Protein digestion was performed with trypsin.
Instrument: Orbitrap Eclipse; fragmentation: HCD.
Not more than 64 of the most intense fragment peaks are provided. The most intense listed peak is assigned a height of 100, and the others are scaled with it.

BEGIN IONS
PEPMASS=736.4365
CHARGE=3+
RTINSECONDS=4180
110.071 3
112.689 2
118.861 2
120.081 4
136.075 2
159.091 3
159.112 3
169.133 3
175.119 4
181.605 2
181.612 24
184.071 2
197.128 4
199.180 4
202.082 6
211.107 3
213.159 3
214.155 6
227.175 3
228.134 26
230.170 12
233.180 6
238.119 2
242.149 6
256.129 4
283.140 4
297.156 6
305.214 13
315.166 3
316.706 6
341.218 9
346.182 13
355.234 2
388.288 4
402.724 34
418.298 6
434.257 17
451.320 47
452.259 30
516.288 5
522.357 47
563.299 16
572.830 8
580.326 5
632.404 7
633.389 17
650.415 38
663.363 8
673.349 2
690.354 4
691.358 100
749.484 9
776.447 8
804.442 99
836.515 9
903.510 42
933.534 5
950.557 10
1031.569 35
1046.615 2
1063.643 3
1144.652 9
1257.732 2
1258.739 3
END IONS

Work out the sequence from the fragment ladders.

A precursor at m/z 736.4365 with charge 3+ means a neutral mass of 2206.288 Da.

Take water plus a proton (19.018) as the start and read the y series from the C-terminus:
y1 451.320: +432.302 = K(+304.21)
y2 522.357: +71.037 = A
y3 650.415: +128.058 = Q
y4 749.484: +99.069 = V
y5 836.515: +87.031 = S
y6 950.557: +114.042 = N
y7 1063.643: +113.086 = L/I
How far from the last y ion to MH+? 1143.65 = a gap of unknown composition

b series read N-terminus first; origin at a proton (1.007):
b1 434.257: +433.250 = E with the terminal +304.21
b2 563.299: +129.042 = E
b3 691.358: +128.059 = Q
b4 804.442: +113.084 = L/I
b5 903.510: +99.068 = V
b6 1031.569: +128.059 = Q
b7 1144.652: +113.083 = L/I
b8 1257.732: +113.080 = L/I

The matching sequence is (tmtpro)-EEQIVQLLNSVQAK(tmtpro), which has a calculated mass of 2206.282 Da. Note that the steps do not separate L from I.

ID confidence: confident
Assigned peaks:
- y1, 451.320
- y2, 522.357
- y3, 650.415
- y4, 749.484
- y5, 836.515
- y6, 950.557
- y7, 1063.643
- b1, 434.257
- b2, 563.299
- b3, 691.358
- b4, 804.442
- b5, 903.510
- b6, 1031.569
- b7, 1144.652
- b8, 1257.732
- y3-H2O, 632.404
- y3-NH3, 633.389
- y6-NH3, 933.534
- y7-NH3, 1046.615
- b3-H2O, 673.349
- a3, 663.363
- a4, 776.447
- NS-H2O internal, 184.071
- LL-CO internal, 199.180
- NS internal, 202.082
- IV internal, 213.159
- QI-CO internal, 214.155
- LL internal, 227.175
- VQ internal, 228.134
- QI internal, 242.149
- LNS-H2O internal, 297.156
- LNS internal, 315.166
- QIV internal, 341.218
- QLL internal, 355.234
- cleaved tag, 305.214
- b8 M+1, 1258.739